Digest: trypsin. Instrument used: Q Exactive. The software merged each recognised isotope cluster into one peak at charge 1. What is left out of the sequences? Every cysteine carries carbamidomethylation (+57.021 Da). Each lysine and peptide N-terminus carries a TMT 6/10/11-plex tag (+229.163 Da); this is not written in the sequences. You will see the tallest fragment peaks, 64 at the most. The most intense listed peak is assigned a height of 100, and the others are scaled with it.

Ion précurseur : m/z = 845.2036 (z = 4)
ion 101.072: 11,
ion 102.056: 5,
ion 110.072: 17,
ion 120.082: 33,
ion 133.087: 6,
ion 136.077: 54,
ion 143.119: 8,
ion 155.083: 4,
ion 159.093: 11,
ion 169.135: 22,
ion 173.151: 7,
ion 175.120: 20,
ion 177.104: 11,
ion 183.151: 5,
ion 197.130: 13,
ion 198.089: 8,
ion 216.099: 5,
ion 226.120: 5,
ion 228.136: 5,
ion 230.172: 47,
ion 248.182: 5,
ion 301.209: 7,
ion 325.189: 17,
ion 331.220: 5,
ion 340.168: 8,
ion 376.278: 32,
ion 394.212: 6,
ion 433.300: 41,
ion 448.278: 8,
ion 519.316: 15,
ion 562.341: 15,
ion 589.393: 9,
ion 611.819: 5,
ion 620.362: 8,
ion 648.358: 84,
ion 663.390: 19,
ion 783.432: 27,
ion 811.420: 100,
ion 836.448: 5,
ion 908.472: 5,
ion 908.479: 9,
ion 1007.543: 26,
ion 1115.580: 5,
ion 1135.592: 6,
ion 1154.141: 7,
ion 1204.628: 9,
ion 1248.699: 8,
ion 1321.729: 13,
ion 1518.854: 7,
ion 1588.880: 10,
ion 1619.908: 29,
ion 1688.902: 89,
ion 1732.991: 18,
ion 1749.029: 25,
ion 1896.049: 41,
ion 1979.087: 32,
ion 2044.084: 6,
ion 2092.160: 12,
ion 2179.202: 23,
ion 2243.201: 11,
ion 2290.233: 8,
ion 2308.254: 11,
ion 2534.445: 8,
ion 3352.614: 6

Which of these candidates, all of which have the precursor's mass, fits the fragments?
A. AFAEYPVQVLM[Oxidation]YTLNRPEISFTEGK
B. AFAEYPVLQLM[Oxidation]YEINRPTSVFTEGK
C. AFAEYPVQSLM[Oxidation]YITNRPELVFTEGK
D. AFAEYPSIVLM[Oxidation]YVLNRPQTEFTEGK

C, that is, AFAEYPVQSLM[Oxidation]YITNRPELVFTEGK.

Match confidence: 99%
Fragment assignments: 101.072 -> imm(Q), 102.056 -> imm(E), 120.082 -> imm(F), 136.077 -> imm(Y), 169.135 -> internal PV-CO, 197.130 -> internal PV, 198.089 -> internal QS-H2O, 216.099 -> internal QS, 228.136 -> internal VQ, 230.172 -> tag ion, 301.209 -> b1, 325.189 -> internal PVQ, 376.278 -> y1, 433.300 -> y2, 448.278 -> b2, 519.316 -> b3, 562.341 -> y3, 620.362 -> a4, 648.358 -> b4, 663.390 -> y4, 783.432 -> a5, 811.420 -> b5, 908.472 -> b6, 1007.543 -> b7, 1135.592 -> b8, 1204.628 -> b9-H2O, 1248.699 -> y9, 1518.854 -> y11, 1619.908 -> y12, 1732.991 -> y13, 1896.049 -> y14, 1979.087 -> y15-CH4SO, 2092.160 -> y16-CH4SO, 2179.202 -> y17-CH4SO, 2243.201 -> y17